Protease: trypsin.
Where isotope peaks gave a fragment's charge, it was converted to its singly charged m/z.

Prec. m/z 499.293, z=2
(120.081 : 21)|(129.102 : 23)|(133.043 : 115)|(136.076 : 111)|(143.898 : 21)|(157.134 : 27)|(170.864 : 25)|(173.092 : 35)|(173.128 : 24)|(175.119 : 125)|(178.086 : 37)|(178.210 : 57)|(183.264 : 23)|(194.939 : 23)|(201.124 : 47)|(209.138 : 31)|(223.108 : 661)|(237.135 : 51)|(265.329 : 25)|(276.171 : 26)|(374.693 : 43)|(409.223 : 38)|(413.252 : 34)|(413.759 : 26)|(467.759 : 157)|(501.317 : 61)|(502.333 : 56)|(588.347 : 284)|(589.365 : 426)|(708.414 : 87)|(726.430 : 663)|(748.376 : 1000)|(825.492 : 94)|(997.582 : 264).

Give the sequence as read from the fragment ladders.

The uncharged mass of the precursor at m/z 499.293 (2+) is 996.571 Da.

y series read C-terminus first; origin at water plus a proton (19.018):
y1 175.119: +156.101 = R
y2 276.171: +101.052 = T
y4 502.333: +226.162 = perhaps L/I + L/I
y5 589.365: +87.032 = S
y6 726.430: +137.065 = H
y7 825.492: +99.062 = V
Interval from the last y ion to the full peptide (MH+): 172.09 = maybe A + T; order not shown

b series, reading in from the N-terminus, initial value a proton (1.007):
b2 173.092: +172.085 = maybe A + T; order not shown
b4 409.223: +236.131 = maybe H + V; order not shown

That gives {172.085}VHS{226.162}TR; these steps do not settle the rest.

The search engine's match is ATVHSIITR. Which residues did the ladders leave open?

172.085 = AT (calculated 172.085)
226.162 = II (calculated 226.168)
The peptide's calculated mass is 996.572 Da.

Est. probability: 0.99
Marked peaks:
173.092: b2
175.119: y1
276.171: y2
409.223: b4
413.252: y7++
502.333: y4
589.365: y5
708.414: y6-H2O
726.430: y6
825.492: y7
997.582: precursor